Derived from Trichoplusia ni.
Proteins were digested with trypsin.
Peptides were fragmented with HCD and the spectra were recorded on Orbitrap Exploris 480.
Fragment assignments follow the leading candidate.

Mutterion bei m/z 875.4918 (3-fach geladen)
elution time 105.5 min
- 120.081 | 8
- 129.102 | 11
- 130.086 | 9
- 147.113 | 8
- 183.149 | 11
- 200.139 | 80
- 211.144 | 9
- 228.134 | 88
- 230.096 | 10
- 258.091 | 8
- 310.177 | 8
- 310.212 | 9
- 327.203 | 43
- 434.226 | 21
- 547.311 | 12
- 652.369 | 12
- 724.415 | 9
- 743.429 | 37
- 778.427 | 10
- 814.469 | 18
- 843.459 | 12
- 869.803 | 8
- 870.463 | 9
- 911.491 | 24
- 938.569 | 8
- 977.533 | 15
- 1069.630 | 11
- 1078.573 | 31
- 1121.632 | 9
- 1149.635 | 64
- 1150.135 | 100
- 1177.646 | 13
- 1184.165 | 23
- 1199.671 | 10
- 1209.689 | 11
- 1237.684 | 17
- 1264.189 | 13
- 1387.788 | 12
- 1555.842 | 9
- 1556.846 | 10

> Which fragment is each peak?
120.081 (F immonium), 129.102 (y1-H2O), 130.086 (y1-NH3), 147.113 (y1), 183.149 (internal PL-CO), 200.139 (a2), 211.144 (internal PL), 228.134 (b2), 310.177 (b3-NH3), 310.212 (internal LVP), 327.203 (b3), 434.226 (y4), 547.311 (y5), 724.415 (b12++), 743.429 (y7), 814.469 (y8), 977.533 (y9), 1078.573 (y10), 1149.635 (y20++), 1150.135 (y20++ M+1), 1177.646 (y11), 1209.689 (a10), 1237.684 (b10), 1387.788 (y13)

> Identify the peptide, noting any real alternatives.
NLVPYPRIHFPLVTYAPVISAEK, probability 99%

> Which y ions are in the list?
y1, y4, y5, y7, y8, y9, y10, y11, y13 and y20.

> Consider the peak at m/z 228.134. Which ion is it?
The signal at m/z 228.134 corresponds to b2, namely the first 2 residues (NL), charge 1+.